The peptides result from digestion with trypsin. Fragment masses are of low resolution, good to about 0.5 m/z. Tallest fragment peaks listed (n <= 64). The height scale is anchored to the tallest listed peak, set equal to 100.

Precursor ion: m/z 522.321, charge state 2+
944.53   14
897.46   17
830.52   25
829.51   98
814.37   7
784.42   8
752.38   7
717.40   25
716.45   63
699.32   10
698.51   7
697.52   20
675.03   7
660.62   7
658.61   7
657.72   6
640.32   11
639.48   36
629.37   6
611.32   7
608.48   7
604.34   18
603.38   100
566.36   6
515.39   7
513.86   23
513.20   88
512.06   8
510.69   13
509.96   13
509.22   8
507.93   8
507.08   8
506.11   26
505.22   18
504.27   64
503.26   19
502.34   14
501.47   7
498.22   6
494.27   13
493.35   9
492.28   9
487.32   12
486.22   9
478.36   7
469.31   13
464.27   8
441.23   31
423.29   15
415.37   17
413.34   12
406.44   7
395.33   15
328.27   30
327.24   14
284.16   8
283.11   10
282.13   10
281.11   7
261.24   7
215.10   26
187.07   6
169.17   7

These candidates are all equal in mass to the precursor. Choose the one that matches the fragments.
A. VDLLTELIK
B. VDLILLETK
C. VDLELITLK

Answer A: VDLLTELIK. The matched b and y ions number 11 for A, 9 for B and 8 for C.

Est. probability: 0.99
Assignments: 502.34 is y4, 603.38 is y5, 716.45 is y6, 829.51 is y7, 415.37 is y7++, 944.53 is y8, 215.10 is b2, 328.27 is b3, 441.23 is b4, 784.42 is b7, 897.46 is b8, 423.29 is b4-H2O, 187.07 is a2, 513.20 is prec-H2O++, 604.34 is y5 iso1, 717.40 is y6 iso1, 830.52 is y7 iso1